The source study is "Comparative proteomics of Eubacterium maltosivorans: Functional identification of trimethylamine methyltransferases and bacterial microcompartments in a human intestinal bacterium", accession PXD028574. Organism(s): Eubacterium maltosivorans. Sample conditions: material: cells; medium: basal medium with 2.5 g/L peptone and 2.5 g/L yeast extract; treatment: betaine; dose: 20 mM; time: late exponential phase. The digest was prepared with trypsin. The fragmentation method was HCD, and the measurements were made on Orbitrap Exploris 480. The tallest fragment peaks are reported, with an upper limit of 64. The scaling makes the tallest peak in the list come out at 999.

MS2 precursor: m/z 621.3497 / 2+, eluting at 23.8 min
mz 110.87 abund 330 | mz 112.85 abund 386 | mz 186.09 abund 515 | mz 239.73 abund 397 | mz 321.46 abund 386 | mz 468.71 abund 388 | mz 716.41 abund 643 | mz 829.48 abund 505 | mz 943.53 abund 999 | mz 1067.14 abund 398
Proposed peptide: NALNIQNVSLR
Confidence in the match: probable
Molecular formula: C52H92N18O17
Calculated monoisotopic mass: 1240.6888 Da
Matched intensity: 54%
Bond coverage: 4 of 10
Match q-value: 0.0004
Source protein: Phage portal protein (CPZ25_007055, A0A4P9C6X8)
Protein's organism: Eubacterium maltosivorans
Precursor neutral mass: 1240.685 Da
Assigned peaks: 186.09 (b2) | 716.41 (y6) | 829.48 (y7) | 943.53 (y8)